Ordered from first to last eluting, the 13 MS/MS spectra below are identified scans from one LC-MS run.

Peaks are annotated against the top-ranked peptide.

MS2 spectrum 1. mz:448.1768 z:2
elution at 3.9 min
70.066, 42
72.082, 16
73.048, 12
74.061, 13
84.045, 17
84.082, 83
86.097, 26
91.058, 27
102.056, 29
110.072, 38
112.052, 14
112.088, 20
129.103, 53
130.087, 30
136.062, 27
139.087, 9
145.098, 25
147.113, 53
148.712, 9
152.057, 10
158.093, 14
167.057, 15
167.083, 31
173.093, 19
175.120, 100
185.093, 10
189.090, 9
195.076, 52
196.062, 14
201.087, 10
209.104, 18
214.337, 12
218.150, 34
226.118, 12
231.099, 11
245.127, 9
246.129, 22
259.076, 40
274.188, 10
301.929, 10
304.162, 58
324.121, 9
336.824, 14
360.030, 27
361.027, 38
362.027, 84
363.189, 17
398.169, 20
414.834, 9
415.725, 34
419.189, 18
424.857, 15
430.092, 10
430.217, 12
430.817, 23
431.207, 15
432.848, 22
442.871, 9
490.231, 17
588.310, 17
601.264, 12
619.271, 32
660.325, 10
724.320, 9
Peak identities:
175.120 → y1 +R
304.162 → y2 +E
419.189 → y3 +D
490.231 → y4 +A
619.271 → y5 +E
158.093 → y1-17
601.264 → y5-18
259.076 → b2-18
102.056 → a1
84.045 → imm(E-18)
112.088 → imm(R-17)
Likeliest peptide: EM(ox)EADER (0.99)
Matched intensity: 23%

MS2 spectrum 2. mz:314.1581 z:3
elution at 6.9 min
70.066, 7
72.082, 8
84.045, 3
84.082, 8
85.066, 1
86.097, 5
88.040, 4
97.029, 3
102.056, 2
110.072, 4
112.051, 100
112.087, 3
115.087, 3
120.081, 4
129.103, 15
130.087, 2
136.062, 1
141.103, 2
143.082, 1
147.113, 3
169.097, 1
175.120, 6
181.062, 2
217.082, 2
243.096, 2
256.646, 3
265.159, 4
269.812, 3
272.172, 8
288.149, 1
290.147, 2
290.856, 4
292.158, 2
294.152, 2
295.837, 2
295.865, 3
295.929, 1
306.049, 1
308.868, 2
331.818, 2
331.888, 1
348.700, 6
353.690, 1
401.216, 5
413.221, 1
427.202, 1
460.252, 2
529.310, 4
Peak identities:
175.120 → y1 +R
290.147 → y2 +D
427.202 → y3 +H
292.158 → y4^2 +R
348.700 → y5^2 +I
413.221 → y6^2 +E
88.040 → a1
217.082 → a2
84.045 → imm(E-18)
86.097 → imm(L/I)
102.056 → imm(E)
110.072 → imm(H)
112.087 → imm(R-17)
Likeliest peptide: DEIRHDR (0.90)
Matched intensity: 16%

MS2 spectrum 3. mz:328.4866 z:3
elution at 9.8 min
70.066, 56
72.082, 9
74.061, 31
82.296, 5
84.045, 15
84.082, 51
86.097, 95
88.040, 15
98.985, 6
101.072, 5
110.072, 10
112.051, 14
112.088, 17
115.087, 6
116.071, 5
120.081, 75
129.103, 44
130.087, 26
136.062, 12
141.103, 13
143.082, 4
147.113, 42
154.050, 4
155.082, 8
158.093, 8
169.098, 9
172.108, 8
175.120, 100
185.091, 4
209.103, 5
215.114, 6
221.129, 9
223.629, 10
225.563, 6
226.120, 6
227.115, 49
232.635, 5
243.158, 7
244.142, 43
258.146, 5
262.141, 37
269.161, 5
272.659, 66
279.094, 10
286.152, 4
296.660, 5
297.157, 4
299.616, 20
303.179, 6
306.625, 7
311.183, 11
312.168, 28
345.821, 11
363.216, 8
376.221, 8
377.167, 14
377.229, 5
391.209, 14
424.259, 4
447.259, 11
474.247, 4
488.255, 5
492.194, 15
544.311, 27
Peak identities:
147.113 → y1 +K
74.061 → y1^2
262.141 → y2 +D
377.167 → y3 +D
492.194 → y4 +D
244.142 → b2 +SR
391.209 → b3 +F
129.103 → y1-18
130.087 → y1-17
227.115 → b2-17
474.247 → b4-18
363.216 → a3
84.082 → imm(K-17)
88.040 → imm(D)
112.088 → imm(R-17)
120.081 → imm(F)
Likeliest peptide: SRFTDDDK (0.99)
Matched intensity: 41%

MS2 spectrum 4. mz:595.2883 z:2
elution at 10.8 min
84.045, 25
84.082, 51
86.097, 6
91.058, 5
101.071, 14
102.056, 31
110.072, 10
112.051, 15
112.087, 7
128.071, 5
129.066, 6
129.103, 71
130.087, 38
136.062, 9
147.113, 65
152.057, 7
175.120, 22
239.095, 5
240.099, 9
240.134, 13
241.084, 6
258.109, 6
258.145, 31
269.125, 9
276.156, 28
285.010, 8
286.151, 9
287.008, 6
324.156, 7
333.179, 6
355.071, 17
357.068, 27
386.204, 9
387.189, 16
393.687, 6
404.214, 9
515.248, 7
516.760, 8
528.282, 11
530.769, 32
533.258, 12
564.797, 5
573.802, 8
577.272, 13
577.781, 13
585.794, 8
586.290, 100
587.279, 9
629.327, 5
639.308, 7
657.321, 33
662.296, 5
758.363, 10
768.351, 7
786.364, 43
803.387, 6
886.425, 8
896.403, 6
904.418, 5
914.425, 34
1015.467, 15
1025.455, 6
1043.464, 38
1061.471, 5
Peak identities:
147.113 → y1 +K
276.156 → y2 +E
404.214 → y3 +Q
533.258 → y4 +E
662.296 → y5 +E
904.418 → y7 +EL
530.769 → y8^2 +R
286.151 → b2 +ER
528.282 → b4 +EL
657.321 → b5 +E
786.364 → b6 +E
393.687 → b6^2
914.425 → b7 +Q
1043.464 → b8 +E
129.103 → y1-18
130.087 → y1-17
258.145 → y2-18
386.204 → y3-18
387.189 → y3-17
515.248 → y4-18
758.363 → y6-17
886.425 → y7-18
269.125 → b2-17
639.308 → b5-18
768.351 → b6-18
896.403 → b7-18
1025.455 → b8-18
102.056 → a1
629.327 → a5
1015.467 → a8
586.290 → p-18^2
240.099 → internal-EQ-18
258.109 → internal-EQ
84.045 → imm(E-18)
84.082 → imm(K-17)
86.097 → imm(L/I)
101.071 → imm(Q)
112.087 → imm(R-17)
Likeliest peptide: ERELEEQEK (0.99)
Matched intensity: 77%

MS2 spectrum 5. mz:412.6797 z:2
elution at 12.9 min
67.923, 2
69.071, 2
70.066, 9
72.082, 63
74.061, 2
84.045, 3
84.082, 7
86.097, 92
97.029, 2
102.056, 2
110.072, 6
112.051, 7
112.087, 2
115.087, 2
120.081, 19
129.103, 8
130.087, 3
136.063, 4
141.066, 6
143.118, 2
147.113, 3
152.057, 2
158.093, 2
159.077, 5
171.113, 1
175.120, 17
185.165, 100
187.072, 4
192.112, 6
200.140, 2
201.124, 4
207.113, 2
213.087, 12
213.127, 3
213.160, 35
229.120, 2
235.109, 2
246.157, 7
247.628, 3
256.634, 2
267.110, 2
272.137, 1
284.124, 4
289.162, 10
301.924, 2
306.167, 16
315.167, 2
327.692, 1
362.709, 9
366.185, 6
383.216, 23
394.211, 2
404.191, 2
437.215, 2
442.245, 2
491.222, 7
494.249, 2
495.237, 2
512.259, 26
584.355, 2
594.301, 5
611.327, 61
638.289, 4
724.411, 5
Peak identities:
175.120 → y1 +R
289.162 → y2 +N
404.191 → y3 +D
491.222 → y4 +S
638.289 → y5 +F
187.072 → b2 +AD
158.093 → y1-17
272.137 → y2-17
159.077 → a2
112.087 → imm(R-17)
120.081 → imm(F)
Likeliest peptide: ADFSDNR (0.90)
Matched intensity: 11%
Probable second peptide in the scan: VIVEHAR, 2+, precursor 412.24. Ions: b2 213.160, y2 246.157, y3 383.216, y4 512.259, y5 611.327, y6 724.411

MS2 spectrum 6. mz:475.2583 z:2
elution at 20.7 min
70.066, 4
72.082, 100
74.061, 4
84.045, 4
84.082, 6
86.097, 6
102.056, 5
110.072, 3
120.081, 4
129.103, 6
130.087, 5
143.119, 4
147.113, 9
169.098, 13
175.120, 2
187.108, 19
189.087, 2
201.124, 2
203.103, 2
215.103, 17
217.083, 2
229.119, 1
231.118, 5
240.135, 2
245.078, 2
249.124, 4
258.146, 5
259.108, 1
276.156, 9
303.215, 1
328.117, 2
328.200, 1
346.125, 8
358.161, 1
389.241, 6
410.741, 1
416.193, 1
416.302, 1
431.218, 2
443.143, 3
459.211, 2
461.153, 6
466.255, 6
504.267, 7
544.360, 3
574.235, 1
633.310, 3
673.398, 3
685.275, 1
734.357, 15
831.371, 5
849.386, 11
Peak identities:
147.113 → y1 +K
303.215 → y2 +R
416.302 → y3 +L
544.360 → y4 +Q
673.398 → y5 +E
410.741 → y6^2 +F
129.103 → y1-18
130.087 → y1-17
328.200 → y5-18^2
259.108 → b2-18
102.056 → a1
249.124 → a2
466.255 → p-18^2
84.045 → imm(E-18)
84.082 → imm(K-17)
86.097 → imm(L/I)
120.081 → imm(F)
Likeliest peptide: EFEQLRK (0.99)
Matched intensity: 20%
Probable second peptide in the scan: VDTEDIEK, 2+, precursor 474.73. Ions: b2 215.103, y2 276.156, y3 389.241, y4 504.267, y5 633.310, y6 734.357, y7 849.386

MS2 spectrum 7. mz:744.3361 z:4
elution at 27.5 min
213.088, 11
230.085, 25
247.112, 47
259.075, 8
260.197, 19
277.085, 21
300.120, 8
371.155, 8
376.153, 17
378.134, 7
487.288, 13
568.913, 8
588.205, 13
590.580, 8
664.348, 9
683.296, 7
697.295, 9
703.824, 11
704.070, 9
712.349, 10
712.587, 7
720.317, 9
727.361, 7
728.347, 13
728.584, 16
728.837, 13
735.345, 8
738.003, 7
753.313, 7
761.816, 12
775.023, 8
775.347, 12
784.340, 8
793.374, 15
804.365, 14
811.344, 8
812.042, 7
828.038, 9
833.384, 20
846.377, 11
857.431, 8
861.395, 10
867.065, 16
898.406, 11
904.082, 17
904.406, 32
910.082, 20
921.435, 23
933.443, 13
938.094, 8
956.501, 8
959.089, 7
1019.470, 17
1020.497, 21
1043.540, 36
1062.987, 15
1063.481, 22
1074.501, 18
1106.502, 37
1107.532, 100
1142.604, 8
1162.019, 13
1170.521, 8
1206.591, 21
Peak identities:
260.197 → y2 +LK
793.374 → y6
921.435 → y7 +Q
1020.497 → y8 +V
1107.532 → y9 +S
1206.591 → y10 +V
933.443 → y15^2
1019.470 → y17^2 +GD
1062.987 → y18^2 +S
1106.502 → y19^2 +S
738.003 → y19^3
1170.521 → y20^2 +Q
804.365 → y21^3 +A
833.384 → y22^3 +S
867.065 → y23^3 +T
910.082 → y24^3 +E
959.089 → y25^3 +M(ox)
247.112 → b2 +VM(ox)
376.153 → b3 +E
857.431 → y7-64
904.406 → y7-17
956.501 → y8-64
1043.540 → y9-64
1142.604 → y10-64
727.361 → y12-18^2
1074.501 → y19-64^2
1162.019 → y20-17^2
259.075 → internal-M(ox)E-18
277.085 → internal-M(ox)E
378.134 → internal-M(ox)ET
1063.481 → y18^2 M+1
Likeliest peptide: VM(ox)ETSAQSSGDHQEQHVSVQEM(ox)QELK (0.99)
Matched intensity: 64%

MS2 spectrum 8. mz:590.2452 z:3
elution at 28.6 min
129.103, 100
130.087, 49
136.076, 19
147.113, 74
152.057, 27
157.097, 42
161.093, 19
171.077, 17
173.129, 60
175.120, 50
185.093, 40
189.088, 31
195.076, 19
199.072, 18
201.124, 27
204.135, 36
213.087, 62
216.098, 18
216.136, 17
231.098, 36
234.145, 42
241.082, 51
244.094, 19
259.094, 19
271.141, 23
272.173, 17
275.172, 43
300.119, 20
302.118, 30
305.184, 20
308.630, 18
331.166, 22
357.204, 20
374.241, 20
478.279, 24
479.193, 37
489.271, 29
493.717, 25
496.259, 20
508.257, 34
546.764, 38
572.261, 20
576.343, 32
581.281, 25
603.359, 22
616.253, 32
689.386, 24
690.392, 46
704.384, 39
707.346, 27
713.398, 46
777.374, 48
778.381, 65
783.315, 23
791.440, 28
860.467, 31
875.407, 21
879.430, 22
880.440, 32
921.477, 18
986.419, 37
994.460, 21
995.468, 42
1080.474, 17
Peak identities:
147.113 → y1 +K
479.193 → y4 +GC(cam)D
616.253 → y5 +H
308.630 → y5^2
986.419 → y8 +PC(cam)L
493.717 → y8^2
244.094 → b2 +NE
783.315 → b6
129.103 → y1-18
130.087 → y1-17
231.098 → y4-18^2
300.119 → y5-17^2
216.098 → a2
Likeliest peptide: NEEHC(cam)LPC(cam)LHGC(cam)DK (0.90)
Matched intensity: 24%

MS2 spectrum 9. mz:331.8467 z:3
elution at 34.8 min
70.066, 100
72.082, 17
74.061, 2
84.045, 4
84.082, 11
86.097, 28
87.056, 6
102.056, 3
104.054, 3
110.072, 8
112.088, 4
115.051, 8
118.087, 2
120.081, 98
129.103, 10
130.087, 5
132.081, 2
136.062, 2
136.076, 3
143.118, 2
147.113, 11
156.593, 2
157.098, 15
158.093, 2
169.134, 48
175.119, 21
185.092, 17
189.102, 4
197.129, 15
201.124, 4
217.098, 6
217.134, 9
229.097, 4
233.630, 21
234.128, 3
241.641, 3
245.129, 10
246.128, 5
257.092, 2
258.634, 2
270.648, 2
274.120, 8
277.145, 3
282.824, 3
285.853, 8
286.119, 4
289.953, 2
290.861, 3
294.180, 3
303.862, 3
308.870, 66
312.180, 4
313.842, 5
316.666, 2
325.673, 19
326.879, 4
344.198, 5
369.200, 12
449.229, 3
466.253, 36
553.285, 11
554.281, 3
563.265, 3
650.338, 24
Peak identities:
175.119 → y1 +R
312.180 → y2 +H
156.593 → y2^2
369.200 → y3 +G
466.253 → y4 +P
233.630 → y4^2
553.285 → y5 +S
277.145 → y5^2
650.338 → y6 +P
325.673 → y6^2
282.824 → y8^3 +PV
245.129 → b2 +FP
344.198 → b3 +V
158.093 → y1-17
449.229 → y4-17
316.666 → y6-18^2
217.134 → a2
157.098 → internal-PS-28
169.134 → internal-PV-28
185.092 → internal-PS
197.129 → internal-PV
294.180 → internal-PVP
70.066 → imm(P)
72.082 → imm(V)
110.072 → imm(H)
112.088 → imm(R-17)
120.081 → imm(F)
Likeliest peptide: FPVPSPGHR (0.99)
Matched intensity: 67%

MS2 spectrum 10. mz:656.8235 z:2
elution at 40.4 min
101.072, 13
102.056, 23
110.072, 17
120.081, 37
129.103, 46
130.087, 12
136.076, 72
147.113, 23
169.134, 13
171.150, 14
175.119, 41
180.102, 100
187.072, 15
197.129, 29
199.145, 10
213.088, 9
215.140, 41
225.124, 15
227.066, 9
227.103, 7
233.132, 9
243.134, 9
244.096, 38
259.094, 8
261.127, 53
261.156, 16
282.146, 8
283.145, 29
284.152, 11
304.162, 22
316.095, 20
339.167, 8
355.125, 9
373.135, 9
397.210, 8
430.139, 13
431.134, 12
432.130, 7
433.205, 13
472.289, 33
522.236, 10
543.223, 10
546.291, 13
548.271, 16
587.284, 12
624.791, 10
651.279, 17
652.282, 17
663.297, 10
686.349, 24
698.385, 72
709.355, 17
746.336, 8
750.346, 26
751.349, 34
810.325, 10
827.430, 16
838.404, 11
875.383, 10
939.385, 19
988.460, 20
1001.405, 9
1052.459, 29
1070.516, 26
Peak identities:
175.119 → y1 +R
472.289 → y4 +PSL
698.385 → y6 +PE
827.430 → y7 +E
1070.516 → y10 +GGE
243.134 → b2 +EL
225.124 → b2-18
282.146 → b3-18
339.167 → b4-18
102.056 → a1
215.140 → a2
373.135 → internal-GGEE
Likeliest peptide: ELGGEEPEPSLR (0.90)
Matched intensity: 23%

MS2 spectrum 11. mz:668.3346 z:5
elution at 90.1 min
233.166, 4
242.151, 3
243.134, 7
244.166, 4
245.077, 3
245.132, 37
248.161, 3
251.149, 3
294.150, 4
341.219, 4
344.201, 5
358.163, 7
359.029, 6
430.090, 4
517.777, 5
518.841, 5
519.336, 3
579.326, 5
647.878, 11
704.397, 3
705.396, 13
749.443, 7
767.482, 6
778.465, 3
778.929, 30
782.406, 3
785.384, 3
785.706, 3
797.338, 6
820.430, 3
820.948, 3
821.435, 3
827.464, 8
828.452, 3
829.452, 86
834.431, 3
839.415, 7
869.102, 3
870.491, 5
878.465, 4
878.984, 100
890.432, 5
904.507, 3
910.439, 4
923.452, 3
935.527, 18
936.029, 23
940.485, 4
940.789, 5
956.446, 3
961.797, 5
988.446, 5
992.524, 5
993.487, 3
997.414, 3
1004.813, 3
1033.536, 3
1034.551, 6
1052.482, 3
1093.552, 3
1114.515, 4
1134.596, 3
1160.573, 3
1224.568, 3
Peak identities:
294.150 → y2 +M(ox)K
1224.568 → y10
988.446 → y16^2
1052.482 → y17^2 +K
785.384 → y19^3 +HI
890.432 → y22^3 +AML
923.452 → y23^3 +V
961.797 → y24^3 +D
1004.813 → y25^3 +E
956.446 → y16-64^2
778.929 → b14-18^2
Likeliest peptide: VILEDVAMLHIKPDQFTYTSDHFETIM(ox)K (0.90)
Matched intensity: 12%

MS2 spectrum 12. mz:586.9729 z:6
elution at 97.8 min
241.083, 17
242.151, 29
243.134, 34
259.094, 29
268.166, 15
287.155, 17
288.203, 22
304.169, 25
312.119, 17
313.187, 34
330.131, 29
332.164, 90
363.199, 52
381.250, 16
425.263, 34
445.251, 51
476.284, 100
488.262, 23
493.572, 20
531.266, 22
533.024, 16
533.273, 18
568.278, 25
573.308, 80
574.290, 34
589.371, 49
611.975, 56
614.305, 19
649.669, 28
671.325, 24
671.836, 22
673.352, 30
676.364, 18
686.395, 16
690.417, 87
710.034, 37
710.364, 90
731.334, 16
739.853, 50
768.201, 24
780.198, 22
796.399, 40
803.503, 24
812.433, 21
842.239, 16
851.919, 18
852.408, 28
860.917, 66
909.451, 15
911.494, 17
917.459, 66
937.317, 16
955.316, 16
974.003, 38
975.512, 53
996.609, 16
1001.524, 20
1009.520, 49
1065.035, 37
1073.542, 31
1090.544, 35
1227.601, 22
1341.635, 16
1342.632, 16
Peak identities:
288.203 → y2 +LR
425.263 → y3 +H
676.364 → y5 +NH
975.512 → y8 +LGE
488.262 → y8^2
1090.544 → y9 +D
1227.601 → y10 +H
614.305 → y10^2
1341.635 → y11 +N
671.325 → y11^2
739.853 → y12^2 +H
493.572 → y12^3
796.399 → y13^2 +L
531.266 → y13^3
860.917 → y14^2 +E
917.459 → y15^2 +I
611.975 → y15^3
974.003 → y16^2 +L
649.669 → y16^3
1009.520 → y17^2 +A
673.352 → y17^3
1073.542 → y18^2 +Q
332.164 → b3 +M(ox)AL
445.251 → b4 +I
573.308 → b5 +Q
686.395 → b6 +L
731.334 → y12-17^2
851.919 → y14-18^2
852.408 → y14-17^2
1065.035 → y18-17^2
268.166 → b3-64
381.250 → b4-64
812.433 → b8-18
911.494 → b9-18
304.169 → a3
241.083 → internal-EE-18
242.151 → internal-IQ
243.134 → internal-IE
259.094 → internal-EE
312.119 → internal-EEA-18
313.187 → internal-AIQ
330.131 → internal-EEA
1342.632 → y11 M+1
Likeliest peptide: M(ox)ALIQLGSVEEAIQALIELHNHDLGENHHLR (0.99)
Matched intensity: 66%

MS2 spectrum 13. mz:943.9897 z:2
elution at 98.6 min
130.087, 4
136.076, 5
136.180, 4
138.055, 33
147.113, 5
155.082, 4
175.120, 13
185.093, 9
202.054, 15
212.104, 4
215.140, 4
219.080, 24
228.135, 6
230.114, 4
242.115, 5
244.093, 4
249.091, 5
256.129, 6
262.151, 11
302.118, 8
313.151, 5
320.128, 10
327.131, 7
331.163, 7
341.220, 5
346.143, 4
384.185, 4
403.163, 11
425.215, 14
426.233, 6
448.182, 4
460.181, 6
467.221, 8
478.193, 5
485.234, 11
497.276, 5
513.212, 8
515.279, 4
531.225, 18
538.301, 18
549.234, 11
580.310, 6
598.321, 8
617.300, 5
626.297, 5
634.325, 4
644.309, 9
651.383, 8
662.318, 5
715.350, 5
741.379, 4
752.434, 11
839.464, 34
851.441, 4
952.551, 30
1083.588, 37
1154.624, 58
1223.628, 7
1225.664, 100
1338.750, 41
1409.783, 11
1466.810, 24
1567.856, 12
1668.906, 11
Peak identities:
175.120 → y1 +R
262.151 → y2 +S
425.215 → y3 +Y
538.301 → y4 +L
651.383 → y5 +I
752.434 → y6 +T
839.464 → y7 +S
952.551 → y8 +L
1083.588 → y9 +M
1154.624 → y10 +A
1225.664 → y11 +A
1338.750 → y12 +I
1409.783 → y13 +A
1466.810 → y14 +G
1567.856 → y15 +T
1668.906 → y16 +T
219.080 → b2 +AM(ox)
320.128 → b3 +T
478.193 → b5 +TG
549.234 → b6 +A
662.318 → b7 +I
155.082 → b2-64
256.129 → b3-64
302.118 → b3-18
403.163 → b4-18
485.234 → b6-64
531.225 → b6-18
598.321 → b7-64
644.309 → b7-18
715.350 → b8-18
634.325 → a7
212.104 → internal-TGA-18
215.140 → internal-TI
230.114 → internal-TGA
249.091 → internal-M(ox)T
331.163 → internal-TTGA
136.076 → imm(Y)
Likeliest peptide: AM(ox)TTGAIAAMLSTILYSR (0.99)
Matched intensity: 77%

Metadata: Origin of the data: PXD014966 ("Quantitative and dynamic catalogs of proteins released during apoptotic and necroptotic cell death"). The biological material was derived from Homo sapiens. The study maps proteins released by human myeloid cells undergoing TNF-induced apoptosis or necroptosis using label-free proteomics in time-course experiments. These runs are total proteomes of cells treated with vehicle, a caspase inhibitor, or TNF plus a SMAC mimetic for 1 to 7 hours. Sample details: treatment: vehicle (DMSO); time: 7 h; method: label-free. Protease for the digest: trypsin. The technique used to fragment the peptides was HCD.